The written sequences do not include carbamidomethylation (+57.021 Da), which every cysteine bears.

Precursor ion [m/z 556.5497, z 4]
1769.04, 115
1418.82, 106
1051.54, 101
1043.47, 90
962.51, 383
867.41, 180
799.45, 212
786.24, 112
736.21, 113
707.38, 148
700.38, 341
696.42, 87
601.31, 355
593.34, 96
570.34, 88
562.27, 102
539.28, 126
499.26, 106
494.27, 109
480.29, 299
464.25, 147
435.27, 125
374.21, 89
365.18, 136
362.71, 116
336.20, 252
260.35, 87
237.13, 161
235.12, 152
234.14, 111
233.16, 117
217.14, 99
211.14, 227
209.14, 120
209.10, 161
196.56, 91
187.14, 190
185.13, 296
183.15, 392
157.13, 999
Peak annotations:
234.14	y2 +SK
365.18	y3 +M
464.25	y4 +V
601.31	y5 +H
700.38	y6 +V
799.45	y7 +V
962.51	y8 +Y
185.13	b2 +AI
1051.54	b10
157.13	a2
183.15	PL-28 internal
209.10	AH internal
209.14	VH-28 internal
211.14	PL internal
237.13	VH internal
336.20	VVH internal
374.21	PLY internal
435.27	VVHV internal
499.26	YVVH internal
Best candidate: AITIAHAVNCPLYVVHVMSK (90%)
Modified residues: only the fixed ones; Intensity explained: 64%; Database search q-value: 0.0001; Measured neutral mass: 2222.170 Da

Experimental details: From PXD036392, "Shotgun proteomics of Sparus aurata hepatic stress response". Biological source: Sparus aurata. Conditions of this sample: material: liver; trial: net handling; time: 45 days. Proteins were proteolysed with trypsin. The data come from Q Exactive.